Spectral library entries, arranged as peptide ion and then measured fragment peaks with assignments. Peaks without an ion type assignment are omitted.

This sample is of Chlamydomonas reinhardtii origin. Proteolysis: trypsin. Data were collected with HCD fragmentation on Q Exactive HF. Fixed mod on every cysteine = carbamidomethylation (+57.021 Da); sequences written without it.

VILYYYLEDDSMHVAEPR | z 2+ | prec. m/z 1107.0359
{110.072, 0.06} = Imm-H
{136.076, 0.26} = Imm-Y
{175.119, 0.11} = y_1
{185.165, 0.41} = a_2
{213.160, 1.00} = b_2
{227.176, 0.04} = int(IL)
{249.159, 0.14} = int(LY-CO)
{255.145, 0.05} = y_2-NH3
{272.172, 0.82} = y_2
{277.154, 0.22} = int(LY)
{299.139, 0.18} = int(YY-CO)
{326.244, 0.59} = b_3
{327.134, 0.23} = int(YY)
{390.239, 0.10} = int(ILY)
{401.216, 0.11} = y_3
{440.217, 0.19} = int(LYY)
{461.312, 0.12} = a_4
{472.252, 0.23} = y_4
{489.308, 0.13} = b_4
{490.196, 0.09} = int(YYY)
{553.304, 0.06} = y_5-H2O
{571.321, 0.17} = y_5
{603.283, 0.07} = int(LYYY)
{652.369, 0.09} = b_5
{699.816, 0.04} = y_12++
{708.377, 0.16} = y_6
{781.349, 0.04} = y_13++
{815.428, 0.04} = b_6
{839.413, 0.05} = y_7
{926.450, 0.26} = y_8
{1041.479, 0.19} = y_9
{1156.498, 0.24} = y_10
{1285.547, 0.37} = y_11
{1398.635, 0.31} = y_12
{1561.695, 0.35} = y_13
{1724.755, 0.20} = y_14
Confidence in the match: 99%

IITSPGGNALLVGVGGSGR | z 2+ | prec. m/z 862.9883
{155.082, 0.15} = int(PG)
{175.119, 0.30} = y_1
{199.180, 0.82} = a_2
{215.139, 0.12} = int(IT)
{227.175, 0.67} = b_2
{310.212, 0.21} = b_3-H2O
{326.145, 0.15} = int(PGGN)
{328.224, 0.20} = b_3
{397.182, 0.19} = int(PGGNA)
{397.243, 0.16} = b_4-H2O
{433.216, 0.39} = y_5
{510.265, 0.12} = int(PGGNAL)
{589.306, 0.75} = y_7
{655.862, 0.50} = y_15++
{688.374, 0.45} = y_8
{801.458, 0.50} = y_9
{914.541, 0.29} = y_10
{985.583, 0.14} = y_11
{1213.660, 0.21} = y_14
{1310.721, 1.00} = y_15
{1498.795, 0.22} = y_17
Confidence in the match: 99%

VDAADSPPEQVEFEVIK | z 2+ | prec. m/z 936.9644
{120.081, 0.32} = Imm-F
{129.103, 0.32} = y_1-H2O
{130.087, 0.17} = y_1-NH3
{147.113, 0.47} = y_1
{187.108, 0.19} = a_2
{215.103, 0.70} = b_2
{258.109, 0.41} = int(DAA)
{260.197, 0.29} = y_2
{286.140, 0.76} = b_3
{355.161, 0.20} = int(PEQ)
{357.180, 0.14} = b_4
{373.136, 0.20} = int(DAAD)
{452.217, 0.14} = int(PPEQ)
{541.232, 0.17} = b_6-H2O
{609.321, 0.12} = y_10++
{635.378, 0.11} = y_5
{657.850, 1.00} = y_11++
{764.422, 0.17} = y_6
{863.492, 0.11} = y_7
{1217.643, 0.35} = y_10
{1314.694, 0.97} = y_11
{1401.740, 0.22} = y_12
{1516.757, 0.13} = y_13
Confidence in the match: 99%

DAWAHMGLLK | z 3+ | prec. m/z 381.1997
{110.072, 0.28} = Imm-H
{129.103, 0.31} = y_1-H2O
{130.086, 0.38} = y_1-NH3
{147.112, 0.41} = y_1
{159.076, 1.00} = a_2
{159.091, 0.66} = Imm-W
{187.071, 0.18} = b_2
{209.103, 0.25} = int(AH)
{260.195, 0.11} = y_2
{302.153, 0.13} = int(MGL)
{349.704, 0.18} = y_6++
{385.223, 0.16} = y_7++
{395.185, 0.09} = int(WAH)
{430.302, 0.10} = y_4
{439.214, 0.09} = int(HMGL)
{561.338, 0.15} = y_5
{769.437, 0.11} = y_7
Confidence in the match: 99%

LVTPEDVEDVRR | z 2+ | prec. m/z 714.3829
{173.130, 0.07} = int(VT-CO)
{175.119, 0.50} = y_1
{183.113, 0.12} = int(VT-H2O)
{185.165, 0.83} = a_2
{199.109, 0.12} = int(TP)
{201.124, 0.18} = int(VT)
{213.160, 0.94} = b_2
{227.103, 0.10} = int(PE)
{314.209, 0.16} = b_3
{342.130, 0.28} = int(PED)
{387.216, 0.41} = y_6++
{430.288, 0.41} = y_3
{443.178, 0.12} = int(TPED)
{444.732, 0.19} = y_7++
{545.312, 0.12} = y_4
{549.271, 0.20} = y_9-NH3++
{557.778, 1.00} = y_9++
{599.796, 0.14} = y_10-NH3++
{608.305, 0.62} = y_10++
{657.841, 0.10} = y_11++
{658.339, 0.10} = y_11++ isotope
{674.358, 0.10} = y_5
{705.379, 0.09} = p-H2O++
{773.431, 0.20} = y_6
{871.425, 0.13} = y_7-NH3
{1097.533, 0.14} = b_10
{1114.540, 0.32} = y_9
Confidence in the match: 99%

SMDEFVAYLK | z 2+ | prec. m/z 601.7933
{104.053, 0.11} = Imm-M
{120.081, 0.23} = Imm-F
{129.102, 0.18} = y_1-H2O
{130.086, 0.10} = y_1-NH3
{136.076, 0.21} = Imm-Y
{147.113, 0.25} = y_1
{171.113, 0.03} = int(VA)
{191.085, 1.00} = a_2
{207.113, 0.04} = int(AY-CO)
{217.082, 0.03} = int(DE-CO)
{219.080, 0.25} = b_2
{235.107, 0.07} = int(AY)
{242.186, 0.04} = y_2-H2O
{245.077, 0.21} = int(DE)
{247.076, 0.07} = int(MD)
{247.145, 0.05} = int(FV)
{260.197, 0.22} = y_2
{277.118, 0.03} = int(EF)
{318.182, 0.09} = int(FVA)
{334.108, 0.13} = b_3
{334.175, 0.06} = int(VAY)
{392.145, 0.20} = int(DEF)
{423.260, 0.19} = y_3
{491.214, 0.12} = int(DEFV)
{494.297, 0.24} = y_4
{593.369, 0.12} = y_5
{740.436, 0.12} = y_6
{869.474, 0.07} = y_7
{984.503, 0.29} = y_8
Confidence in the match: 99%